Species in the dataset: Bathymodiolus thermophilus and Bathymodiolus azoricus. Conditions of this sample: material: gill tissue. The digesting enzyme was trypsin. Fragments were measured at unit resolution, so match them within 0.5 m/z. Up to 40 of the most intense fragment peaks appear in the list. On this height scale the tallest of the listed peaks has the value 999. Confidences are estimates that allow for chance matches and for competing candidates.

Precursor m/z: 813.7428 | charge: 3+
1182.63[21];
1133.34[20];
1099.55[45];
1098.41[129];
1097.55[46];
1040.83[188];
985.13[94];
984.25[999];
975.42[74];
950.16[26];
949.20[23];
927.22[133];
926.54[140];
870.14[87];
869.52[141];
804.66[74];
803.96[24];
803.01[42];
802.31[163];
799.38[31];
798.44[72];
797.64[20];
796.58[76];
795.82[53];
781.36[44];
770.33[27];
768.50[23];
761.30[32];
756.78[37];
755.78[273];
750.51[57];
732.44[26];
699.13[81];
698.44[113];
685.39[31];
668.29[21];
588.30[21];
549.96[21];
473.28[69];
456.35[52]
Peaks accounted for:
473.28  b5
549.96  y10^2
588.30  b6
685.39  b7-NH3
698.44  y13^2
750.51  y7-H2O
755.78  y14^2 or y21^3
768.50  y7
798.44  b8-NH3
799.38  b8-NH3 isotope
869.52  y8
926.54  y17^2
984.25  y18^2
1040.83  y19^2 or b20^2
1097.55  y20^2
1098.41  y10
1099.55  y10 isotope
Peptide: SSANIDNIDNPSITQTGQSHVLK [good]
Modifications: none | Precursor mass error: +1.2 ppm | Matched intensity: 66% | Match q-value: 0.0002 | Neutral mass: 2438.207 Da | Residues the ladder does not order: S1-A3, N4-I5, N7-N10, P11-I13, T14-Q15, G17-K23